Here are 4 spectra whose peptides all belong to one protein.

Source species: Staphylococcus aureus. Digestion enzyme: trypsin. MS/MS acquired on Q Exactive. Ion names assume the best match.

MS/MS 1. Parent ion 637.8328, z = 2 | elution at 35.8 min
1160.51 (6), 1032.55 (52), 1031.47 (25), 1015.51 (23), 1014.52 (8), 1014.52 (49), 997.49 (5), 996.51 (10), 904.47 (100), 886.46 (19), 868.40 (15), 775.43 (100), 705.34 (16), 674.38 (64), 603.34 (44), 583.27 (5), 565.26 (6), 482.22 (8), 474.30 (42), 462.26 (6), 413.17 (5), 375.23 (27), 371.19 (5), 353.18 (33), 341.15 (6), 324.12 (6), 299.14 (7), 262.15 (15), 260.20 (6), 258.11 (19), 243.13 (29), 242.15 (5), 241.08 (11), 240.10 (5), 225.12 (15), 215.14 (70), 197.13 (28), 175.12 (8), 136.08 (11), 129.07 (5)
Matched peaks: 175.12 y1 +R, 262.15 y2 +S, 375.23 y3 +L, 474.30 y4 +V, 603.34 y5 +E, 674.38 y6 +A, 775.43 y7 +T, 904.47 y8 +E, 243.13 b2 +EI, 371.19 b3 +Q, 886.46 y8-H2O, 1014.52 y9-H2O, 1015.51 y9-NH3, 225.12 b2-H2O, 353.18 b3-H2O, 482.22 b4-H2O, 583.27 b5-H2O, 215.14 a2, 240.10 internal QE-H2O, 242.15 internal IQ, 258.11 internal QE
Top hit: EIQETAEVLSR
Posterior probability: 99%

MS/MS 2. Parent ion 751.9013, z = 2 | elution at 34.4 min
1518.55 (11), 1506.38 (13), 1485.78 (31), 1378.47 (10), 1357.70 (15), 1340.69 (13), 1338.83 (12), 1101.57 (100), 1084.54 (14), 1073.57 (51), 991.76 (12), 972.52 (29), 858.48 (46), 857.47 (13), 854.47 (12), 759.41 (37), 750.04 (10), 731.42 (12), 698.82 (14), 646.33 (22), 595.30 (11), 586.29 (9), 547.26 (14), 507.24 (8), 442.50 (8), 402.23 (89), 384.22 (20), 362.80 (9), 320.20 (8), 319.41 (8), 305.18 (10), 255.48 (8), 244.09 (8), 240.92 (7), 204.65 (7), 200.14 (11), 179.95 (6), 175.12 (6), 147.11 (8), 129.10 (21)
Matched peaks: 147.11 y1 +K, 305.18 y3 +SA, 402.23 y4 +P, 857.47 y8, 547.26 b4, 646.33 b5 +V, 759.41 b6 +L, 858.48 b7 +V, 972.52 b8 +N, 1101.57 b9 +E, 129.10 y1-H2O, 200.14 y2-H2O, 384.22 y4-H2O, 1084.54 b9-NH3, 731.42 a6, 1073.57 a9, 244.09 internal NE
Top hit: RFNEVLVNEPSAK
Posterior probability: 99%

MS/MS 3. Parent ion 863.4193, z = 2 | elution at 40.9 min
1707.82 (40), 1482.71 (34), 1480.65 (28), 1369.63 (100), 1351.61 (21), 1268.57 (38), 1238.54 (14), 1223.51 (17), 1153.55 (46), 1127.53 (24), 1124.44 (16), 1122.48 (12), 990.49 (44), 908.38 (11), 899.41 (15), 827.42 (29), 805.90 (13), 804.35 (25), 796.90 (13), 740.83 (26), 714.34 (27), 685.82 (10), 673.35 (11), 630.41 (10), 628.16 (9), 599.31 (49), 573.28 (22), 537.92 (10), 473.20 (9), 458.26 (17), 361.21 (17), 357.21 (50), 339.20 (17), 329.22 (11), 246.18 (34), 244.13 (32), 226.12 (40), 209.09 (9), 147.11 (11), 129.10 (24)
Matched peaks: 147.11 y1 +K, 246.18 y2 +V, 361.21 y3 +D, 599.31 y5 +HT, 714.34 y6 +D, 827.42 y7 +L, 990.49 y8 +Y, 1153.55 y9 +Y, 1268.57 y10 +D, 1369.63 y11 +T, 1482.71 y12 +I, 805.90 y13²⁺ +K, 244.13 b2 +DK, 357.21 b3 +I, 458.26 b4 +T, 573.28 b5 +D, 899.41 b7 +YY, 1127.53 b9 +LD, 1480.65 b12 +HTD, 740.83 b12²⁺, 129.10 y1-H2O, 1351.61 y11-H2O, 796.90 y13-H2O²⁺, 226.12 b2-H2O, 339.20 b3-H2O, 329.22 a3
Top hit: DKITDYYLDHTDVK
Posterior probability: 99%

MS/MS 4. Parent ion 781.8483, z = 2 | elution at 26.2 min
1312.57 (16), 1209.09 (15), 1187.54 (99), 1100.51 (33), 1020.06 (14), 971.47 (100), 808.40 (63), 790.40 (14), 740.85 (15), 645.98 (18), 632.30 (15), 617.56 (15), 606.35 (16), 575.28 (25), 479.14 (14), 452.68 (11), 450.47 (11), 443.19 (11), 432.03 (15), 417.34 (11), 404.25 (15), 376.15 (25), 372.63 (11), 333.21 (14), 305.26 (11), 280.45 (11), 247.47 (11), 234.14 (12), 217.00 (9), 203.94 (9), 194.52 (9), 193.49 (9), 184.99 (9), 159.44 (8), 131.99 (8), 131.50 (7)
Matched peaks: 234.14 y2 +SK, 333.21 y3 +V, 404.25 y4 +A, 606.35 y6 +TT, 808.40 y8 +SD, 971.47 y9 +Y, 1100.51 y10 +E, 1187.54 y11 +S, 376.15 b3 +LDM[Oxidation], 790.40 y8-H2O, 479.14 internal DM[Oxidation]SE
Top hit: LDM[Oxidation]SEYSDTTAVSK
Posterior probability: 99%

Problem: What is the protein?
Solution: ATP-dependent Clp protease ATP-binding subunit ClpL (clpL, Q99R88).

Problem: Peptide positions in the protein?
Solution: EIQETAEVLSR (106-116), RFNEVLVNEPSAK (254-266), LDMSEYSDTTAVSK (484-497), DKITDYYLDHTDVK (672-685).

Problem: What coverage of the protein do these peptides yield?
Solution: 52 of 701 amino acid residues (7%).